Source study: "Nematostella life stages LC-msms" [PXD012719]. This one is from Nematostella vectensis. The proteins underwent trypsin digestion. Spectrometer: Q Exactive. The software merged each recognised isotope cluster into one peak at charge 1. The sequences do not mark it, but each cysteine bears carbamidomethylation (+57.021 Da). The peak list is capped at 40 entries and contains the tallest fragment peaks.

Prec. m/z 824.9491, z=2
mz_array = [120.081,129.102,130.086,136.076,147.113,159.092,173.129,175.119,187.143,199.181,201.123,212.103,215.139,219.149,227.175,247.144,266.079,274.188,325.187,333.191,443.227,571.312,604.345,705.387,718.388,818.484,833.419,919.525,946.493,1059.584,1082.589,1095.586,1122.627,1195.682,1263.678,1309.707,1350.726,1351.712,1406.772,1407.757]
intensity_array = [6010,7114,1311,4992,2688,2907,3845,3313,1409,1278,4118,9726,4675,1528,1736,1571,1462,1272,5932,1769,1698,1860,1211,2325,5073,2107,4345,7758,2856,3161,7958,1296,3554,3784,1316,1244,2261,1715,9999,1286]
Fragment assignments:
147.113: y1
333.191: y2
604.345: y5
705.387: y6
818.484: y7
919.525: y8
1082.589: y9
1195.682: y10
1309.707: y11
1406.772: y12
129.102: y1-H2O
130.086: y1-NH3
215.139: a2
173.129: internal SL-CO
201.123: internal SL
212.103: internal PN
325.187: internal IPN
136.076: immonium Y
159.092: immonium W
Proposed sequence: EIPNLYTITSLAWK
Confidence: 99%
Modifications: none; Chemical formula: C78H121N17O22; Theoretical neutral mass: 1647.8872 Da; Precursor mass error: -2.2 ppm; Cleavages seen: 10 of 13; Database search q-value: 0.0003; Observed mass: 1647.884 Da; Order not shown by the fragments: E1-I2, S10-A12